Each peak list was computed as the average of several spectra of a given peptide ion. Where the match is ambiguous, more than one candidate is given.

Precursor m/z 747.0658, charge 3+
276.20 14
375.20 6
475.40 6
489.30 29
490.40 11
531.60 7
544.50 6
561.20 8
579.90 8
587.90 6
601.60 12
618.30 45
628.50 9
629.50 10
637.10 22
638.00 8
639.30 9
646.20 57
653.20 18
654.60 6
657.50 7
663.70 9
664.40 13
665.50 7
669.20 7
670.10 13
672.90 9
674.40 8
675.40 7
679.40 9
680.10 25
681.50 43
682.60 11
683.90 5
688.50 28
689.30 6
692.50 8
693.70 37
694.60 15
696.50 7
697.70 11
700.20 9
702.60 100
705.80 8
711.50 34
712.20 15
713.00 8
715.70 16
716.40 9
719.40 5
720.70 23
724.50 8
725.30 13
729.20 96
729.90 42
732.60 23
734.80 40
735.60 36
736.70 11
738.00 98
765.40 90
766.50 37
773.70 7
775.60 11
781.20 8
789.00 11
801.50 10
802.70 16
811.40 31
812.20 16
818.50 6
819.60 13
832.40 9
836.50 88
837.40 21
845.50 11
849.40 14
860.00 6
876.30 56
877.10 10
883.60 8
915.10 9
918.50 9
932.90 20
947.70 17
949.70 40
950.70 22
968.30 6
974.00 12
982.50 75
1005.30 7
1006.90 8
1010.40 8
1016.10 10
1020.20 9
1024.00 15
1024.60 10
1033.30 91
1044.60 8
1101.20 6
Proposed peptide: VDIGSAHIAQLNALAFENVTR
Estimated confidence: firm, 99%
Could also be: none found
Modified residues: none
Taxon: Schizosaccharomyces pombe
Explained peaks: y2 = 276.20 | y3 = 375.20 | y8++ = 475.40 | y4 = 489.30 | y4 isotope = 490.40 | b11-H2O++ = 544.50 | y5 = 618.30 | b13++ = 646.20 | y12++ = 688.50 | b14++ = 702.60 | b15++ = 738.00 | y6 = 765.40 | y6 isotope = 766.50 | b16++ = 811.40 | y7-H2O = 818.50 | y7 = 836.50 | y7 isotope = 837.40 | b17++ = 876.30 | b18++ = 932.90 | y8 = 949.70 | y8 isotope = 950.70 | b19++ = 982.50 | b20++ = 1033.30

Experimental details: The origin of the sample is Schizosaccharomyces pombe. The method of fragmentation was CID. Low-resolution MS/MS; allow 0.5 m/z on fragment masses.